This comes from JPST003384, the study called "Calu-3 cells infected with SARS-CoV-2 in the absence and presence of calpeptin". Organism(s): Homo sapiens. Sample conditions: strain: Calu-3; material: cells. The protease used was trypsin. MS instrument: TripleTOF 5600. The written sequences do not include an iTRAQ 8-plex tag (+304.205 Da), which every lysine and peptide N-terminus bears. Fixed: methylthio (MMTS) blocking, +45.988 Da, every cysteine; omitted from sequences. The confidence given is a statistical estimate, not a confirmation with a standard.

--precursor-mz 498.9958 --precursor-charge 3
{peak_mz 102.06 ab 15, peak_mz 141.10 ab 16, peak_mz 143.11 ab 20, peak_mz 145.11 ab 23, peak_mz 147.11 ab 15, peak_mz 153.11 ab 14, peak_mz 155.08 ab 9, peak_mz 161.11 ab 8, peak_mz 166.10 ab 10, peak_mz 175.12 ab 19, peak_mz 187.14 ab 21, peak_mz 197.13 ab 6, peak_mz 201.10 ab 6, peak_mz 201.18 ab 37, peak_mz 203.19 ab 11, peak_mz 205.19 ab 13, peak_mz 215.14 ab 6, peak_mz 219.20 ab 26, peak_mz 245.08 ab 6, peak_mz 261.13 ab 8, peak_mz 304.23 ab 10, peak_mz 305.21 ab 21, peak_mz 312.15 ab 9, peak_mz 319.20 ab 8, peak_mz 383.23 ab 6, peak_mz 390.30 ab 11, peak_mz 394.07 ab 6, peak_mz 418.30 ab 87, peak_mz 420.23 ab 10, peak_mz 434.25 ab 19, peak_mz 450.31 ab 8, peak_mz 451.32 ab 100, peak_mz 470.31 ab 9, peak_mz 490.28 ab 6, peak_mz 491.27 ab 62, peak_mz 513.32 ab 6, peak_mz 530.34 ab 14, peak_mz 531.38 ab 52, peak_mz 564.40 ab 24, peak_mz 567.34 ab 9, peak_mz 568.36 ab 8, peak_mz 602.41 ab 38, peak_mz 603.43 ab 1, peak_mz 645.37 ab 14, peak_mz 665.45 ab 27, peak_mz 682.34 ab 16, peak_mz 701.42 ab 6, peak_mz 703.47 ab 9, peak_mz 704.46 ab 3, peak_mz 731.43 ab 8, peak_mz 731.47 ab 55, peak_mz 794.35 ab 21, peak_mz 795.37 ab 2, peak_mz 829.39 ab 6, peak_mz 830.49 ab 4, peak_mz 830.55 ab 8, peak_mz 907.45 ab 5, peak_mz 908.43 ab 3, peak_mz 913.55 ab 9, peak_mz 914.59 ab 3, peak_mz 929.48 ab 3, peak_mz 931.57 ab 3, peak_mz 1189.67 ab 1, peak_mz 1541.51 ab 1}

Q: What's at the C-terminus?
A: Lysine, i.e. K.

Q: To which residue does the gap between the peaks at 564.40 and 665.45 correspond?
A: With a residue mass of 101.05, threonine (T) matches the gap of 101.05.

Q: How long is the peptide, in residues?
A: Peptide length = 8 residues.

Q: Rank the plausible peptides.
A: LLAEVTLK
ID confidence: firm
Alternative assignments: none found

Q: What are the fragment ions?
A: 451.32 is y1, 564.40 is y2, 665.45 is y3, 418.30 is b1, 531.38 is b2, 602.41 is b3, 731.47 is b4, 931.57 is b6, 530.34 is y7-H2O++, 913.55 is b6-H2O, 390.30 is a1, 703.47 is a4, 305.21 is whole tag

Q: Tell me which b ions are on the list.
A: b1, b2, b3, b4 and b6.

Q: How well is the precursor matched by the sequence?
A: We calculate m/z 498.9954, so the error is +0.9 ppm.